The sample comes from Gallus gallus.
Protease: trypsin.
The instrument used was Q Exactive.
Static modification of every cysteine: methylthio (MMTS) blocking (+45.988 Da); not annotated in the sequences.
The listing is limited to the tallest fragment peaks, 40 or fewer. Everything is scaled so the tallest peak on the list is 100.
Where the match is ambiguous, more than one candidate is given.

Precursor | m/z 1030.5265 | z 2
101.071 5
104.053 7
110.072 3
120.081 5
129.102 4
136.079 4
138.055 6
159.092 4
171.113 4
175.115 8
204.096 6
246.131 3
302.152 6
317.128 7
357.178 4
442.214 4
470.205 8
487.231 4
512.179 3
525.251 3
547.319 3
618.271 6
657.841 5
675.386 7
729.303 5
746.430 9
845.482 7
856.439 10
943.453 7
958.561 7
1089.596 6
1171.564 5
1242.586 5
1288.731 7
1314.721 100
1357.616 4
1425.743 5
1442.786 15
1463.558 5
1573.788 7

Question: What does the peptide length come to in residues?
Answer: Its length is 20 residues.

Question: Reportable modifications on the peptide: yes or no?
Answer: No.

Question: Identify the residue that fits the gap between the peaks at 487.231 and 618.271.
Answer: The step is 131.040; methionine (M) has residue mass 131.040 and matches it.

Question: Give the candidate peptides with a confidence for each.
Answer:
* VAMANMQPQMLVAGATSIAR: 99%

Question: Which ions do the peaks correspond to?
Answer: 101.071 -> Q immonium, 104.053 -> M immonium, 171.113 -> b2, 302.152 -> b3, 317.128 -> MAN internal, 470.205 -> b5-NH3, 487.231 -> b5, 547.319 -> y5, 618.271 -> b6, 675.386 -> y7, 729.303 -> b7-NH3, 746.430 -> y8, 845.482 -> y9, 958.561 -> y10, 1089.596 -> y11, 1314.721 -> y13, 1425.743 -> y14-NH3, 1442.786 -> y14, 1573.788 -> y15

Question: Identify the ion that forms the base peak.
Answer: The peak at m/z 1314.721 comes from y13, that is, the last 13 residues (PQMLVAGATSIAR), charge 1+.

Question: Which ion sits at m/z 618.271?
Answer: The peak at m/z 618.271 comes from b6, that is, the first 6 residues (VAMANM), charge 1+.